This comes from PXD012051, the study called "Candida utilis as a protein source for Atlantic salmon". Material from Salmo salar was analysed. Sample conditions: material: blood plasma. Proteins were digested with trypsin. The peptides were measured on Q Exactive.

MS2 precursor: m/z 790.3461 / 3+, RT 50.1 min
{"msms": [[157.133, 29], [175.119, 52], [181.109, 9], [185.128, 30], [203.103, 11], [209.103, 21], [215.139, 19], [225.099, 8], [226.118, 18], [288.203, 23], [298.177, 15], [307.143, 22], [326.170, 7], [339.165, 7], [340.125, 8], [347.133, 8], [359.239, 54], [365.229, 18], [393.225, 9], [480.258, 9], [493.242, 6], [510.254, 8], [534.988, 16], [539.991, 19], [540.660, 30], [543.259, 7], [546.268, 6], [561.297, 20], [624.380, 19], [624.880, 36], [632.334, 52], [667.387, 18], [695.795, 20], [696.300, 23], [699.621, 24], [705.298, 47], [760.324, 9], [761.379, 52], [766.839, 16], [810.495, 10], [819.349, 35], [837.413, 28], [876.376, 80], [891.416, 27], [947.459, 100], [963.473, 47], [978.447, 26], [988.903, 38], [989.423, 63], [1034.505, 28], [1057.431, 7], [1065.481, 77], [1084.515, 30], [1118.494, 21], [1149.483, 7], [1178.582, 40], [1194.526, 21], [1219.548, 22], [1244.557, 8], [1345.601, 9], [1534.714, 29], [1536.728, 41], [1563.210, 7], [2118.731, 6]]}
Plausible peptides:
1) ALAHSDNEADTC[Carbamidomethyl]HWEASDALR (99%)
Modified residues: carbamidomethylation on C12 | Formula: C97H145N31O37S | Precursor mass error: +1.1 ppm | Cleavages seen: 15 of 20 | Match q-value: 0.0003 | Protein match: Complement C4 (LOC106612870, A0A1S3T028) | Location: 1206-1226 | Residues the ladder does not order: D6-D10, S17-D18
Interpreted peaks: 947.46 (y8); 359.24 (y3); 761.38 (y7); 175.12 (y1); 632.33 (y6); 988.90 (y17^2); 185.13 (b2); 1084.52 (y9); 157.13 (a2); 288.20 (y2); 561.30 (y5); 365.23 (a4); 393.23 (b4); 480.26 (b5); 1345.60 (y11); 1244.56 (y10); 340.13 (internal HSD); 1057.43 (y18^2); 1149.48 (y20^2)